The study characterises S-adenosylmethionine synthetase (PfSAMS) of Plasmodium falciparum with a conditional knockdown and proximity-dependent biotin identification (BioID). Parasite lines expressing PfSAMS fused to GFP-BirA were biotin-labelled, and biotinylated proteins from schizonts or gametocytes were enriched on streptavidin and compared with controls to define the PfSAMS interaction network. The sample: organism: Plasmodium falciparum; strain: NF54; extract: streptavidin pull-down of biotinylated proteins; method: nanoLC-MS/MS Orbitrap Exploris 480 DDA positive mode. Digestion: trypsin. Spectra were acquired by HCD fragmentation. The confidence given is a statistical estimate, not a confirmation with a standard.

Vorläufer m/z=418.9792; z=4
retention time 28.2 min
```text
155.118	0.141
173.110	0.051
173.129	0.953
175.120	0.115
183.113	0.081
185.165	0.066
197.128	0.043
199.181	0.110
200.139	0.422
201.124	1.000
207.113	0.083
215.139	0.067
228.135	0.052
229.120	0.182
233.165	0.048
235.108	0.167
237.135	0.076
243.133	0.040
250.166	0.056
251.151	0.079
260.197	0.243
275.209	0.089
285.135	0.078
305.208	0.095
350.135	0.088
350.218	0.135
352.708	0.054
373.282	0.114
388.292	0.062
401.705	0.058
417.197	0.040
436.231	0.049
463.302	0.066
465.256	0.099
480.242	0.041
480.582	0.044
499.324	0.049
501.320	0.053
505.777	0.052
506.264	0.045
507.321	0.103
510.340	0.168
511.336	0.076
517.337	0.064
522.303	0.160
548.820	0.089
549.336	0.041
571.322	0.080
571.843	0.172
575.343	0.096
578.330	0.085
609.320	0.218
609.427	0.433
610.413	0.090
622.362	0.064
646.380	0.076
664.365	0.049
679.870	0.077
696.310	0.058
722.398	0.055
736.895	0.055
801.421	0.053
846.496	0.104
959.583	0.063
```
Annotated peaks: 173.13 is a2, 183.11 is b2-H2O, 201.12 is b2, 250.17 is y4-H2O++, 275.21 is y2, 388.29 is y3, 499.32 is y4-H2O, 517.34 is y4, 548.82 is y9++, 622.36 is y10++, 646.38 is y5, 679.87 is y11++, 696.31 is b6-H2O, 736.90 is y12++, 846.50 is y7, 959.58 is y8
Best match: TVNDFHLSLEEIKK - very high, 99%
Modified residues: none
Elemental formula: C75H121N19O24
Theoretical neutral mass: 1671.8832 Da
Mass error: +2.7 ppm
Matched intensity: 37%
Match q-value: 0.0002